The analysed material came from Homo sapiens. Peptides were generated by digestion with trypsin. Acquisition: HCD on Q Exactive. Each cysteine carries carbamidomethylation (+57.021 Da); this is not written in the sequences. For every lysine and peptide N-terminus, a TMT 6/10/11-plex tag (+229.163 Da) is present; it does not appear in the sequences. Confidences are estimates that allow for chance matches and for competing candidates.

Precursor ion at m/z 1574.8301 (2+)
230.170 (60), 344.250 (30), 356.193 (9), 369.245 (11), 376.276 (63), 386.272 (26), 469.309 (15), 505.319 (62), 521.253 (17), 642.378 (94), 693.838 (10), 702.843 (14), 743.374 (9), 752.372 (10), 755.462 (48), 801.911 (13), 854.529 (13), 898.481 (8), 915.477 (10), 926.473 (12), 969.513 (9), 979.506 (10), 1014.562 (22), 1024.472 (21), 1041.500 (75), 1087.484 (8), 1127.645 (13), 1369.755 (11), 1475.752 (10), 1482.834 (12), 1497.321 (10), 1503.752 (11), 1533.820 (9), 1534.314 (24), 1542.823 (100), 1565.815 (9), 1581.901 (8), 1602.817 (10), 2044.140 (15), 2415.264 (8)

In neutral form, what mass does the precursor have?
3147.646 Da, i.e. (m/z − 1.00728) × 2.

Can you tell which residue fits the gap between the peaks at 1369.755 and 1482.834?
The residue mass of leucine or isoleucine (L/I) is 113.084, which matches the gap of 113.079.

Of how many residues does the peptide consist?
Length: 22 residues.

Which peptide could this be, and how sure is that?
RM(+15.99)PCAEDYLSVVLNQLCVLHEK
Posterior probability: 90%

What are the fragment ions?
[(230.170, "intact tag"), (356.193, "LNQ internal"), (376.276, "y_1"), (386.272, "b_1"), (469.309, "b_2-CH4SO"), (505.319, "y_2"), (642.378, "y_3"), (755.462, "y_4"), (854.529, "y_5"), (926.473, "b_6-CH4SO"), (1014.562, "y_6"), (1041.500, "b_7-CH4SO"), (1087.484, "b_7-H2O"), (1127.645, "y_7"), (1369.755, "y_9"), (1482.834, "y_10"), (1503.752, "b_11-CH4SO"), (1542.823, "parent-CH4SO^2+"), (1565.815, "parent-H2O^2+"), (1581.901, "y_11"), (1602.817, "b_12-CH4SO"), (2044.140, "y_15")]